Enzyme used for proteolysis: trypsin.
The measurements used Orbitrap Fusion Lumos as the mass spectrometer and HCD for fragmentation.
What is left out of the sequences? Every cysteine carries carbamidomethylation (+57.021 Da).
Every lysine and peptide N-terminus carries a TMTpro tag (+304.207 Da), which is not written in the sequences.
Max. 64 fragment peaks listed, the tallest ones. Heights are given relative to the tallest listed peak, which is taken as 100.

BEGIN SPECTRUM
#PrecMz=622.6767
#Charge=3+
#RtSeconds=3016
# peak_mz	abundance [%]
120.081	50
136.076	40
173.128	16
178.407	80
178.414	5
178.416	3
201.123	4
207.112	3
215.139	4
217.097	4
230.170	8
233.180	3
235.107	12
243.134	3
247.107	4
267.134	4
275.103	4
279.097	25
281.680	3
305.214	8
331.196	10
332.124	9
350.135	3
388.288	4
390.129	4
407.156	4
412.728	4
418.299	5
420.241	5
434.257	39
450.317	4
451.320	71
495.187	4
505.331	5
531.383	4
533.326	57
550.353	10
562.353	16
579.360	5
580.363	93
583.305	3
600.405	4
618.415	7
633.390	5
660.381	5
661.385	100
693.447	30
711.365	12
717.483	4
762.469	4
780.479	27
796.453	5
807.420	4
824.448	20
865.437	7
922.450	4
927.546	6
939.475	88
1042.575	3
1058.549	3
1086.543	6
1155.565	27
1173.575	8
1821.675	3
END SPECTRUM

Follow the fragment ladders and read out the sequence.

Precursor neutral mass is 1865.008 Da (m/z 622.6767, charge state 3+).

y-ion ladder, read starting at the C-terminus, from H2O plus a proton (19.018):
y1 451.320: +432.302 = K(+304.21)
y2 580.363: +129.043 = E
y3 693.447: +113.084 = L/I
y4 780.479: +87.032 = S
y5 927.546: +147.067 = F
y6 1042.575: +115.029 = D
Final y -> MH+: 823.44 = a gap (residues unknown)

The b-ion series, read from the N-terminus, with a start of 1.007 (one proton):
b1 434.257: +433.250 = E with the terminal +304.21
b2 533.326: +99.069 = V
b3 661.385: +128.059 = Q
b4 824.448: +163.063 = Y
b5 939.475: +115.027 = D
b6 1086.543: +147.068 = F
b7 1173.575: +87.032 = S
From the final b ion to the full peptide (MH+, water subtracted): 674.43 = a gap (residues unknown)

Match: EVQYDFSLEK, calculated mass 1865.007 Da. Note that the steps do not separate L from I.

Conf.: firm, 99%
Fragment annotation: 661.385: b3+ | 580.363: y2+ | 939.475: b5+ | 451.320: y1+ | 533.326: b2+ | 120.081: imm(F) | 136.076: imm(Y) | 434.257: b1+ | 693.447: y3+ | 1155.565: b7-H2O+ | 780.479: y4+ | 279.097: YD internal | 824.448: b4+ | 173.128: SL-CO internal | 562.353: y2-H2O+ | 235.107: FS internal | 332.124: DFS-H2O internal | 1173.575: b7+ | 305.214: whole tag | 927.546: y5+ | 1086.543: b6+ | 633.390: a3+ | 505.331: a2+ | 796.453: a4+ | 217.097: FS-H2O internal | 215.139: LE-CO internal | 201.123: SL internal | 807.420: b4-NH3+ | 922.450: b5-NH3+ | 407.156: QYD internal | 762.469: y4-H2O+ | 207.112: FS-CO internal | 243.134: LE internal | 350.135: DFS internal | 1042.575: y6+ | 1058.549: a6+ | 281.680: y2-H2O++